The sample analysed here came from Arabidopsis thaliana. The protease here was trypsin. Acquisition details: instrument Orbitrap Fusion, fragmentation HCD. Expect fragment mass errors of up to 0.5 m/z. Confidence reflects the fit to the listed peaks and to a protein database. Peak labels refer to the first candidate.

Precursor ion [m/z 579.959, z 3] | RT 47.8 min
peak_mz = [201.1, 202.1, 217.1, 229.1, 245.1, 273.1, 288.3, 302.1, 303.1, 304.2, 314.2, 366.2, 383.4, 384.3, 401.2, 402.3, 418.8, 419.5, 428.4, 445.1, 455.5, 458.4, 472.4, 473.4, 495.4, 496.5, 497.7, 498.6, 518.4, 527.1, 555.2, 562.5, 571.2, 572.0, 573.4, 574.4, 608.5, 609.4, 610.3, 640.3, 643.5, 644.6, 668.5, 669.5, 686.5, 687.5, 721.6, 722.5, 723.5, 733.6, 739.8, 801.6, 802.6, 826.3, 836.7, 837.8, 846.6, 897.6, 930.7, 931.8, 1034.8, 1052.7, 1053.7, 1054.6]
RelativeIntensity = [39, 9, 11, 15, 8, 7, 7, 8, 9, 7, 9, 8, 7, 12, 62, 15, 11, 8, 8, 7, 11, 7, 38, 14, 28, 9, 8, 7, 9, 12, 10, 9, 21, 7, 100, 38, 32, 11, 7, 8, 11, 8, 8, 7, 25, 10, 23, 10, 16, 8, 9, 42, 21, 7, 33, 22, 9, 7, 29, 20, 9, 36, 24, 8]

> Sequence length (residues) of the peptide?
Residues: 15.

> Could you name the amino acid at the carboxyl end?
Arginine [R].

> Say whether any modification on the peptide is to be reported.
Negative.

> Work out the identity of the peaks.
y4	472.4
y5	573.4
y6	686.5
y7	801.6
b2	229.1
b3	366.2
b4	495.4
b5	608.5
b6	721.6
b7	836.7
b7++	418.8
b9	1052.7
b9++	527.1
y3-H2O	383.4
y3-NH3	384.3
y6-H2O	668.5
a2 or y3++	201.1
y7++ or y3	401.2
y4 isotope	473.4
b4 isotope	496.5
y5 isotope	574.4
b5 isotope	609.4
y6 isotope	687.5
b6 isotope	722.5
y7 isotope	802.6
b7 isotope	837.8
b9 isotope	1053.7

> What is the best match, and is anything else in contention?
LDHELLDTDLTAPER
Confidence: 99%
Runners-up: -

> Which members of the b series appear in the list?
b2, b3, b4, b5, b6, b7 and b9.

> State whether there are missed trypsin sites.
None present.

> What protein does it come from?
E3 ubiquitin-protein ligase listerin (At5g58410, Q9FGI1), residues 1554 to 1568; number of other genes with the same peptide: 3.